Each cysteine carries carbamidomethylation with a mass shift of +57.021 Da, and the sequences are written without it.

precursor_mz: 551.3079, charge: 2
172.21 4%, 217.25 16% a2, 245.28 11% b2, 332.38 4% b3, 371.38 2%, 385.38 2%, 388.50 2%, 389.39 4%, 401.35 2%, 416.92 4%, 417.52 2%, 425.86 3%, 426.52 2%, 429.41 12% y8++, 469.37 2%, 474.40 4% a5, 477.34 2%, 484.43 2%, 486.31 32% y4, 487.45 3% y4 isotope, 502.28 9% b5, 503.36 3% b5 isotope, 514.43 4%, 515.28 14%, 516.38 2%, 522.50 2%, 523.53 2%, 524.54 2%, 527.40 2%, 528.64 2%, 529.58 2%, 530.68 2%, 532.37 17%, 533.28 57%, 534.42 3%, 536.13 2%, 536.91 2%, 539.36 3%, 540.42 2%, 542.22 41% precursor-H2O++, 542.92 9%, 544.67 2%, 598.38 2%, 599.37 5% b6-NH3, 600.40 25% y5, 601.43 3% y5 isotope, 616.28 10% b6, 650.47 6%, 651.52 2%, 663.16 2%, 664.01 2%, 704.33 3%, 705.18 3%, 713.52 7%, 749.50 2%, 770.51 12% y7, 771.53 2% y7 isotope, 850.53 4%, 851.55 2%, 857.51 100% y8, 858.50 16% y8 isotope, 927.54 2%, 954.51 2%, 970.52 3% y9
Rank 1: MISGLNPTLR [0.99]
PTMs: none
Calculated monoisotopic mass: 1100.6012 Da
Error: +0.0 ppm
Backbone bonds with an ion: 5 of 9
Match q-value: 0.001
Protein match: DUF1893 domain-containing protein (BB_0429, O51390)
Species: Borreliella burgdorferi
Residues the ladder does not order: G4-L5, P7-R10

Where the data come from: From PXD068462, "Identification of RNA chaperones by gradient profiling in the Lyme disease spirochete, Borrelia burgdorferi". Sample organism: Borreliella burgdorferi. Experimental condition: run type: fraction series; strain: B31-5A4; material: cell lysate; medium: BSK-II medium; extract: glycerol gradient 10-40% fraction; fraction: fraction 1. Protein cleavage by trypsin. Instrument = LTQ Orbitrap Velos; fragmentation = CID. Fragment masses are of low resolution, good to about 0.5 m/z.